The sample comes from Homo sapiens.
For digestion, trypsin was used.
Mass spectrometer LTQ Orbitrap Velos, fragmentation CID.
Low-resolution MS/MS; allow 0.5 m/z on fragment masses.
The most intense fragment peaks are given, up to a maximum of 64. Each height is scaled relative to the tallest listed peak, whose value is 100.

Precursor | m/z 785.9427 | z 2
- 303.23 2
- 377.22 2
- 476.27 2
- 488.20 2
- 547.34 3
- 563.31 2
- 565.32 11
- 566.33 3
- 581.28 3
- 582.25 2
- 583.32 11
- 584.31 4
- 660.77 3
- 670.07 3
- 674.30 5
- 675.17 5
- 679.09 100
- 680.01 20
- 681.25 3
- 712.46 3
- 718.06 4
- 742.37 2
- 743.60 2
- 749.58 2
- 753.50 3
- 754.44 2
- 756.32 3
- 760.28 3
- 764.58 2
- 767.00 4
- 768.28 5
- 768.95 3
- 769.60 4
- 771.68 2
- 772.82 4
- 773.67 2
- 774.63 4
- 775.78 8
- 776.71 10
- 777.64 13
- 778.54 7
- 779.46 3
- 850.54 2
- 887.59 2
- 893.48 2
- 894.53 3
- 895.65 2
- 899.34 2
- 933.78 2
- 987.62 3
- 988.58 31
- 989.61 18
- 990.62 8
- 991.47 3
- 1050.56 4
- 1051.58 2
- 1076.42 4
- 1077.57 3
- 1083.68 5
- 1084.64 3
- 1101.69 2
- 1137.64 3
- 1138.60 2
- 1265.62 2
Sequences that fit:
1. TLPASLPLGSASVTTR, high, 99%
Chemical formula: C68H119N19O23 | Mass error: -1.1 ppm | Matched intensity: 52% | Cleavages seen: 7 of 15 | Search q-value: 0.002 | Species: Homo sapiens | Precursor neutral mass: 1569.871 Da | Peptide ends: one end was not made by the enzyme
Identified fragments:
- 303.23 2 <unknown>
- 377.22 2 <y3>
- 476.27 2 <y4>
- 488.20 2 <unknown>
- 547.34 3 <unknown>
- 563.31 2 <y5>
- 565.32 11 <b6-H2O>
- 566.33 3 <b6-H2O isotope>
- 581.28 3 <unknown>
- 582.25 2 <unknown>
- 583.32 11 <b6>
- 584.31 4 <b6 isotope>
- 660.77 3 <unknown>
- 670.07 3 <unknown>
- 674.30 5 <unknown>
- 675.17 5 <unknown>
- 679.09 100 <y14++>
- 680.01 20 <unknown>
- 681.25 3 <unknown>
- 712.46 3 <unknown>
- 718.06 4 <unknown>
- 742.37 2 <unknown>
- 743.60 2 <unknown>
- 749.58 2 <unknown>
- 753.50 3 <unknown>
- 754.44 2 <unknown>
- 756.32 3 <unknown>
- 760.28 3 <unknown>
- 764.58 2 <unknown>
- 767.00 4 <unknown>
- 768.28 5 <unknown>
- 768.95 3 <unknown>
- 769.60 4 <unknown>
- 771.68 2 <unknown>
- 772.82 4 <unknown>
- 773.67 2 <unknown>
- 774.63 4 <unknown>
- 775.78 8 <unknown>
- 776.71 10 <prec-H2O++>
- 777.64 13 <unknown>
- 778.54 7 <unknown>
- 779.46 3 <unknown>
- 850.54 2 <b9>
- 887.59 2 <unknown>
- 893.48 2 <unknown>
- 894.53 3 <unknown>
- 895.65 2 <unknown>
- 899.34 2 <unknown>
- 933.78 2 <unknown>
- 987.62 3 <unknown>
- 988.58 31 <y10>
- 989.61 18 <y10 isotope>
- 990.62 8 <unknown>
- 991.47 3 <unknown>
- 1050.56 4 <unknown>
- 1051.58 2 <unknown>
- 1076.42 4 <unknown>
- 1077.57 3 <unknown>
- 1083.68 5 <y11-H2O>
- 1084.64 3 <unknown>
- 1101.69 2 <y11>
- 1137.64 3 <unknown>
- 1138.60 2 <unknown>
- 1265.62 2 <unknown>